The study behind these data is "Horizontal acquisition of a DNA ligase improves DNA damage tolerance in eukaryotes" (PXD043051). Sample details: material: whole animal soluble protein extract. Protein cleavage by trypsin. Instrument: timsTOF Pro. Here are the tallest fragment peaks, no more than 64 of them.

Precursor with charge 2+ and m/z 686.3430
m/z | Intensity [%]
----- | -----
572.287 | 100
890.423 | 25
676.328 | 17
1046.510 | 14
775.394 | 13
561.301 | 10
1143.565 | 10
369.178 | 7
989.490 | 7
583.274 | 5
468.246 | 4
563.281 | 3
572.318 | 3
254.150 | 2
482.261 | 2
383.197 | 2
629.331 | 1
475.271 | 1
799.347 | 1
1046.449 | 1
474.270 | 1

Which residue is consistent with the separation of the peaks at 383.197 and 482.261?
The interval measures 99.064 and matches valine (V), residue mass 99.068.

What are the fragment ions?
ion	m/z
y4	474.270
y5 +S	561.301
y6 +D	676.328
y7 +V	775.394
y8 +D	890.423
y9 +V	989.490
y10 +G	1046.510
y11 +P	1143.565
y11^2	572.287
b4	383.197
b5 +V	482.261
y11-H2O^2	563.281
internal PGV	254.150
internal PGVD	369.178
internal PGVDV	468.246
internal PGVDVD	583.274

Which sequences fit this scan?
DLPGVDVDSEAVR
Estimated confidence: confident

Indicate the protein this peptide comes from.
26S proteasome non-ATPase regulatory subunit 4 (EDS130_LOCUS21575, A0A813V096, Adineta ricciae), residues 329 to 341; number of other genes with the same peptide: 3.

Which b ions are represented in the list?
b4 and b5.

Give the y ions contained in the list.
y4, y5, y6, y7, y8, y9, y10 and y11.

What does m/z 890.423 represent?
The peak at m/z 890.423 belongs to y8, i.e. the last 8 residues (DVDSEAVR), charge 1+.